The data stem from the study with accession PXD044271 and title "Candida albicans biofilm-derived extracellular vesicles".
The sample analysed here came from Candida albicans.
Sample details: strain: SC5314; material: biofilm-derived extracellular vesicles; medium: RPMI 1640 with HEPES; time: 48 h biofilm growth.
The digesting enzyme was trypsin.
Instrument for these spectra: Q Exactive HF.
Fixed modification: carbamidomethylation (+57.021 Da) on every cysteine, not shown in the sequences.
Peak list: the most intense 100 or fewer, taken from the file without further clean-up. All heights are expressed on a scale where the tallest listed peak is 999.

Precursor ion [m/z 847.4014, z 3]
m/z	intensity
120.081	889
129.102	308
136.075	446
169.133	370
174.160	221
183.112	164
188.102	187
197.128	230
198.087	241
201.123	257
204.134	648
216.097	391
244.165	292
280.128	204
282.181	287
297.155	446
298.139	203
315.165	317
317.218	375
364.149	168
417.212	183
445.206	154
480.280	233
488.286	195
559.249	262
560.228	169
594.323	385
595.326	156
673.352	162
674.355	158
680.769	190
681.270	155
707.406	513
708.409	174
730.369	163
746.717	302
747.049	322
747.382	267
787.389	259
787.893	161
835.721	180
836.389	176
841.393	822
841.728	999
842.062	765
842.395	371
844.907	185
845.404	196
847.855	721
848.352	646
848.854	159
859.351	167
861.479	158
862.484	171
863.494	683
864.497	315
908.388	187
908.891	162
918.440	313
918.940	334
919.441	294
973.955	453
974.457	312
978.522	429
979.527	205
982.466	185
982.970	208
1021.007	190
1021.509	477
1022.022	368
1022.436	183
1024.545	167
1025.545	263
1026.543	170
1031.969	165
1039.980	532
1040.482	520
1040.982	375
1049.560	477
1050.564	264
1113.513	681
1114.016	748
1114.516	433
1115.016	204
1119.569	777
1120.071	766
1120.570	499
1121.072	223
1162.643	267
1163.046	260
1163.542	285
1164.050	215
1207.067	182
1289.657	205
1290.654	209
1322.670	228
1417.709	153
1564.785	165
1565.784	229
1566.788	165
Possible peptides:
1. QSVFDQFDNHCLADGVINYIGK - high, 99%
Mods: only the fixed ones
Formula: C112H166N30O36S
Error: +0.9 ppm
Intensity explained: 65%
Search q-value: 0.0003
From protein: Lipase 4 (LIP4, Q9P8W1)
Location: 271-292
Protein's organism: Candida albicans
Fragment assignments: 204.134 -> y2 +GK; 317.218 -> y3 +I; 480.280 -> y4 +Y; 594.323 -> y5 +N; 707.406 -> y6 +I; 863.494 -> y8 +GV; 978.522 -> y9 +D; 1049.560 -> y10 +A; 1162.643 -> y11 +L; 1322.670 -> y12 +C; 730.369 -> y13 2+ +H; 787.389 -> y14 2+ +N; 844.907 -> y15 2+ +D; 918.440 -> y16 2+ +F; 982.466 -> y17 2+ +Q; 1039.980 -> y18 2+ +D; 1113.513 -> y19 2+ +F; 1163.046 -> y20 2+ +V; 216.097 -> b2 +QS; 315.165 -> b3 +V; 129.102 -> y1-H2O; 973.955 -> y17-NH3 2+; 198.087 -> b2-H2O; 297.155 -> b3-H2O; 298.139 -> b3-NH3; 445.206 -> b4-NH3; 559.249 -> b5-H2O; 560.228 -> b5-NH3; 680.769 -> b11-H2O 2+; 859.351 -> b15-NH3 2+; 908.388 -> b16-H2O 2+; 1022.436 -> b18-NH3 2+; 188.102 -> a2; 841.393 -> p-H2O 3+; 120.081 -> immonium F; 136.075 -> immonium Y; 595.326 -> y5 13C; 681.270 -> b11-H2O 2+ 13C; 708.409 -> y6 13C; 787.893 -> y14 2+ 13C; 841.728 -> p-H2O 3+ 13C; 842.062 -> p-H2O 3+ 13C2; 842.395 -> p-H2O 3+ 13C3; 845.404 -> y15 2+ 13C; 864.497 -> y8 13C; 908.891 -> b16-H2O 2+ 13C; 918.940 -> y16 2+ 13C; 919.441 -> y16 2+ 13C2; 974.457 -> y17-NH3 2+ 13C; 979.527 -> y9 13C; 982.970 -> y17 2+ 13C; 1040.482 -> y18 2+ 13C; 1040.982 -> y18 2+ 13C2; 1050.564 -> y10 13C; 1114.016 -> y19 2+ 13C; 1114.516 -> y19 2+ 13C2; 1115.016 -> y19 2+ 13C3; 1163.542 -> y20 2+ 13C; 1164.050 -> y20 2+ 13C2